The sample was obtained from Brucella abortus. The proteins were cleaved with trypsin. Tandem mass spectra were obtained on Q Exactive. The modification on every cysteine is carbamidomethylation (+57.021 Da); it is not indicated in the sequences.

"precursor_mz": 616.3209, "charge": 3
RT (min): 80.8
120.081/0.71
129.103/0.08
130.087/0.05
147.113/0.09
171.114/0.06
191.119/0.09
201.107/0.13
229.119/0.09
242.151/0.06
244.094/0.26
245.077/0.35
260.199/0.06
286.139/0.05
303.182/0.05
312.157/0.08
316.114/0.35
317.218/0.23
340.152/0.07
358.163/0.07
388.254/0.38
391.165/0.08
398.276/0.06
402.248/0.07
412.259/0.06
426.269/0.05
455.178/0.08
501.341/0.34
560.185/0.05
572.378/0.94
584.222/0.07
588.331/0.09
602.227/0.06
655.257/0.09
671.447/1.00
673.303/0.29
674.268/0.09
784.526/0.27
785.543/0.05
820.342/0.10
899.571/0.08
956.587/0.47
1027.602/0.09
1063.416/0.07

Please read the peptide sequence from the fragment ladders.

The precursor's neutral mass is 1845.941 Da, given m/z 616.3209 and charge 3+.

Take water plus a proton (19.018) as the start and read the y series from the C-terminus:
y1 147.113: +128.095 = K
y2 260.199: +113.086 = L/I
y3 317.218: +57.019 = G
y4 388.254: +71.036 = A
y5 501.341: +113.087 = L/I
y6 572.378: +71.037 = A
y7 671.447: +99.069 = V
y8 784.526: +113.079 = L/I
y9 899.571: +115.045 = D
y10 956.587: +57.016 = G
Step from the last y ion to MH+: 890.36 = an open gap

b series | from N-terminus | start H+ (1.007):
b2 245.077: +244.070 = a mass that would fit D + E, or M(+15.99) + P
b3 358.163: +113.086 = L/I
b5 602.227: +244.064 = a mass that would fit D + E
b7 820.342: +218.115 = a mass that would fit A + F
b ion 1063.416: +243.074 = a mass that would fit D + Q, or E + N

Given the precursor mass, the b ion at 820.342 and the y ion at 956.587 break bonds that are 71.03 apart: A

Sequence with mass gaps: [gap 244.070]L[gap 244.064][gap 218.115]AGDLVALAGLK. Any L could be I.

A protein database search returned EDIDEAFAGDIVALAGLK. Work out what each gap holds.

Gap 244.070 -> ED (244.070)
Gap 244.064 -> DE (244.070)
Gap 218.115 -> AF (218.106)
The peptide's calculated mass is 1845.936 Da.

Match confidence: 0.99
Peak annotations: 120.08 [Imm-F], 129.10 [y1-18], 130.09 [y1-17], 147.11 [y1], 171.11 [int VA], 229.12 [int DI], 242.15 [int LAG], 244.09 [int AGD], 245.08 [b2], 260.20 [y2], 286.14 [int GDI], 316.11 [int DEA], 317.22 [y3], 340.15 [b3-18], 358.16 [b3], 388.25 [y4], 391.17 [int FAGD], 455.18 [b4-18], 501.34 [y5], 572.38 [y6], 584.22 [b5-18], 602.23 [b5], 655.26 [b6-18], 671.45 [y7], 784.53 [y8], 820.34 [b7], 899.57 [y9], 956.59 [y10], 1027.60 [y11], 1063.42 [b10]